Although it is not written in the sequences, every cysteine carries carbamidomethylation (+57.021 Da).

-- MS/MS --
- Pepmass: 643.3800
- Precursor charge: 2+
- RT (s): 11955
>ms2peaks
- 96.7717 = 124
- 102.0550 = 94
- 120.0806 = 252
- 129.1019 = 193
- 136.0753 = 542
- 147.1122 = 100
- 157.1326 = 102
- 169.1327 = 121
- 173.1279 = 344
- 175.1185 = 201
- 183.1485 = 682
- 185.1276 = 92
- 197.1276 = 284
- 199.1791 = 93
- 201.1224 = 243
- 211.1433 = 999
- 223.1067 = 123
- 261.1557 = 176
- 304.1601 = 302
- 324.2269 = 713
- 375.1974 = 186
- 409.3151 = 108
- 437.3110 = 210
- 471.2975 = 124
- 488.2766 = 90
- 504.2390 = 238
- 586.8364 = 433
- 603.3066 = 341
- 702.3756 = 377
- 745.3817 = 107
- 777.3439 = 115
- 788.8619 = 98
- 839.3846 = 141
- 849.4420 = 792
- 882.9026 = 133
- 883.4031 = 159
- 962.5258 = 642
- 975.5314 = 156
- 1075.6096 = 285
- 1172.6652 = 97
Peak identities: 147.1122 = y1 +K | 261.1557 = y2 +N | 375.1974 = y3 +N | 504.2390 = y4 +E | 603.3066 = y5 +V | 702.3756 = y6 +V | 849.4420 = y7 +F | 962.5258 = y8 +L | 1075.6096 = y9 +I | 1172.6652 = y10 +P | 586.8364 = y10++ | 211.1433 = b2 +LP | 324.2269 = b3 +I | 437.3110 = b4 +L | 129.1019 = y1-H2O | 183.1485 = a2 | 409.3151 = a4 | 471.2975 = internal PILF | 102.0550 = E immonium | 120.0806 = F immonium
Suggested sequence: LPILFVVENNK [very high]
Modifications: none; Monoisotopic mass: 1284.7442 Da; Residues the ladder does not order: none

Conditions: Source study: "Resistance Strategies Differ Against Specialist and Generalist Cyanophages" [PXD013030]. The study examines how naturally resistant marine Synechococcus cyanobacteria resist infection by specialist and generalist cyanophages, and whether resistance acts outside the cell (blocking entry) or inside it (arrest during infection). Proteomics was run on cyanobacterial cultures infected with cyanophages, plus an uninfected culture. Sample details: organism: Synechococcus; treatment: cyanophage infection. Protease: trypsin. Spectra were acquired by HCD fragmentation; the instrument was Q Exactive.